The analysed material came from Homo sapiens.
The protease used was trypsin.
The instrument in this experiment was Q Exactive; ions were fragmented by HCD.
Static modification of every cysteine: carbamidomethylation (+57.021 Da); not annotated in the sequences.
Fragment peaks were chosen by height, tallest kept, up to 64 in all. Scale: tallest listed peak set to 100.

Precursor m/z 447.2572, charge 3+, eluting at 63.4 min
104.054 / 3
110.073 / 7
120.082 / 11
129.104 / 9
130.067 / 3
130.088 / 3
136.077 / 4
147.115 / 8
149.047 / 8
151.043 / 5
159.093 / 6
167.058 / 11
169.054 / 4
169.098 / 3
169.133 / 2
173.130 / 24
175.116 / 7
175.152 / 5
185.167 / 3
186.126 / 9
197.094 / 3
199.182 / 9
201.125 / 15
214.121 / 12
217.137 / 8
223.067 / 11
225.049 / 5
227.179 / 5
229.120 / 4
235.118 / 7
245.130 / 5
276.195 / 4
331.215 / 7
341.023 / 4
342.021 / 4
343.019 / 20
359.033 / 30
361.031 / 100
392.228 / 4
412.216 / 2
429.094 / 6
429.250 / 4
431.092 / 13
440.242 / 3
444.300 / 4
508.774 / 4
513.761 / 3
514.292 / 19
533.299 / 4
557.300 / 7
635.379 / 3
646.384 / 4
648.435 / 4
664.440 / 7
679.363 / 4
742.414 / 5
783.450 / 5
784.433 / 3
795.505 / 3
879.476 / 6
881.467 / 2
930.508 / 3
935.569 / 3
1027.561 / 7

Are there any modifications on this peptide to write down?
No, nothing to report.

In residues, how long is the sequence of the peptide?
12 amino acid residues.

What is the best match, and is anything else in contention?
VNVPFHLALSDK
Confidence: 99%
Not ruled out: none

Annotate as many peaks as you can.
H immonium 110.07; F immonium 120.08; y1-H2O 129.10; y1-NH3 130.09; y1 147.12; a2 186.13; b2-NH3 197.09; b2 214.12; y7++ 392.23; y9++ 514.29; y5 533.30; b5 557.30; y6 646.38; y7 783.45; y8 930.51; y9 1027.56

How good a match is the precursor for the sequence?
The deviation from the calculated m/z of 447.2505 is +15.0 ppm.

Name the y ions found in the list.
y1, y5, y6, y7, y8 and y9.